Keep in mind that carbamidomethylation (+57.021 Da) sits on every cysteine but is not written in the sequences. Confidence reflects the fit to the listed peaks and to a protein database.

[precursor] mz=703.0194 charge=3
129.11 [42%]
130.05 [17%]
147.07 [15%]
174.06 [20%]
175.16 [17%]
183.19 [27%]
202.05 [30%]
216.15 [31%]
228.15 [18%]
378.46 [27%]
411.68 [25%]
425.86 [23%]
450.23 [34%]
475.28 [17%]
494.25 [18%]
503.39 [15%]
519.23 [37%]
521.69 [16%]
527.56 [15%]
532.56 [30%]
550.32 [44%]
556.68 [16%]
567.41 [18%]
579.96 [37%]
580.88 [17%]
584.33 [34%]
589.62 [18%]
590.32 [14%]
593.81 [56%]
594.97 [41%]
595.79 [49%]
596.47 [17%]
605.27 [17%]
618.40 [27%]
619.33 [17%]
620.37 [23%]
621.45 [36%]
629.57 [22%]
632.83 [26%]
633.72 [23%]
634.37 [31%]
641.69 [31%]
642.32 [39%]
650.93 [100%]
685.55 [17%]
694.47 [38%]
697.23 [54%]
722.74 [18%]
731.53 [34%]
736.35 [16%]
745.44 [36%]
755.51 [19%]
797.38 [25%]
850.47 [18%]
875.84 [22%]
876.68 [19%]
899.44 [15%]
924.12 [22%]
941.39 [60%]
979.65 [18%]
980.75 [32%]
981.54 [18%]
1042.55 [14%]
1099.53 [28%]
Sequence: VKEHQEVVGSDGSHVGTVDK, confident
Monoisotopic mass: 2106.0342 Da
Mass error: +1.0 ppm
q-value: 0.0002
Precursor neutral mass: 2106.036 Da
Interpreted peaks:
m/z 147.07: y1
m/z 519.23: y5
m/z 618.40: y6
m/z 755.51: y7
m/z 378.46: y7++
m/z 899.44: y9
m/z 450.23: y9++
m/z 579.96: y12++
m/z 629.57: y13++
m/z 875.84: y17++
m/z 584.33: y17+++
m/z 228.15: b2
m/z 494.25: b4
m/z 850.47: b7
m/z 425.86: b7++
m/z 475.28: b8++
m/z 745.44: b14++
m/z 980.75: b19++
m/z 129.11: y1-H2O
m/z 736.35: b14-H2O++
m/z 605.27: b5-NH3 or b11++
m/z 697.23: precursor-H2O+++

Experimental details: Organisms in this study: Rhizobium sp. Leaf68 and Sphingomonas sp. Leaf257. Digestion enzyme: trypsin. Acquisition: HCD on Orbitrap Fusion. Fragment masses are of low resolution, good to about 0.5 m/z.